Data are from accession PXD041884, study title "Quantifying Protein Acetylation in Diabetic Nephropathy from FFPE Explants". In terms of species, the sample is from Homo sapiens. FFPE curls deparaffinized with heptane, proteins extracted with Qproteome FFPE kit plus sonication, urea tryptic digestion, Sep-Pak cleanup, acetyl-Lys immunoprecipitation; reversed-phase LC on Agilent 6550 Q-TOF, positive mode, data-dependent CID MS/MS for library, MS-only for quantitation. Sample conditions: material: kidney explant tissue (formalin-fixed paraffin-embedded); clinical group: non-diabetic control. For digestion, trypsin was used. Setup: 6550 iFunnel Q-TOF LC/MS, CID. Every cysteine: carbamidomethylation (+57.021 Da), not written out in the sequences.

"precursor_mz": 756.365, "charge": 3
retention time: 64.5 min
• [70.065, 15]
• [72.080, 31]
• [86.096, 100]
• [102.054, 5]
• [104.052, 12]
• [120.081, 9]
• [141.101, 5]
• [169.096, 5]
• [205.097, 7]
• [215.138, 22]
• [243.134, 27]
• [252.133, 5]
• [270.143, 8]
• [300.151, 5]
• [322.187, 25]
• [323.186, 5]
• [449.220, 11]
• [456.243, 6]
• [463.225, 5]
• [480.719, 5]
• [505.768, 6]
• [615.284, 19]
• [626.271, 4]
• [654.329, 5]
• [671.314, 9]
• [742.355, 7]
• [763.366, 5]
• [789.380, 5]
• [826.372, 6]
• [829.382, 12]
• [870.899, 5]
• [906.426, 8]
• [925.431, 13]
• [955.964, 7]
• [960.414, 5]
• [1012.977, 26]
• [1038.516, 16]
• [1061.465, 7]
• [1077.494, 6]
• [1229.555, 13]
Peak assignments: none made
Leading candidate: unknown
Observed mass: 2266.073 Da